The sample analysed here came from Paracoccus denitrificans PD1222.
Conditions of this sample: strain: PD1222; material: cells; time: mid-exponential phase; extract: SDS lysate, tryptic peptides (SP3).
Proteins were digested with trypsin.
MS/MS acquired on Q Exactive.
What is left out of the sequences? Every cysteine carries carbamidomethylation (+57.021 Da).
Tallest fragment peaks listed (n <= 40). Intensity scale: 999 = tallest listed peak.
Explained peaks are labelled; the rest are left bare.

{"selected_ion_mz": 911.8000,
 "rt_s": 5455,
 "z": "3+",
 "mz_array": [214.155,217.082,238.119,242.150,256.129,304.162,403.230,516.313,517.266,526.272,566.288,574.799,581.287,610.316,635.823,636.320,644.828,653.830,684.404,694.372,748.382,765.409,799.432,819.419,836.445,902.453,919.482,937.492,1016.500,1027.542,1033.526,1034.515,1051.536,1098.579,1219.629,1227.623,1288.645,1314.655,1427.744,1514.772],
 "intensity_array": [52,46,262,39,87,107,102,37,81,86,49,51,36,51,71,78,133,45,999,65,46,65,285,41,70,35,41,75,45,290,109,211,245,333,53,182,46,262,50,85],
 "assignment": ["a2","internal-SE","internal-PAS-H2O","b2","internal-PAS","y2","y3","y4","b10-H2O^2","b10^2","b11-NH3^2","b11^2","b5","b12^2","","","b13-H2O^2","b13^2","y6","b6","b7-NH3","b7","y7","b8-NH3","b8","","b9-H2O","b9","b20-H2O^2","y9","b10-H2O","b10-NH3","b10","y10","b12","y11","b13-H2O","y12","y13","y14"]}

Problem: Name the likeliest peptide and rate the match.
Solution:
  QIAMHIAATNPASLSEADLDPALVER (prob. 99%)

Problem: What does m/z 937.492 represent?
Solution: Ion: b9. m/z: 937.492. Corresponds to the first 9 residues (QIAMHIAAT), charge 1+.

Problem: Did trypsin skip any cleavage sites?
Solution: Zero.

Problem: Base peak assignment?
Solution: The peak at m/z 684.404 comes from y6, that is, the last 6 residues (PALVER), charge 1+.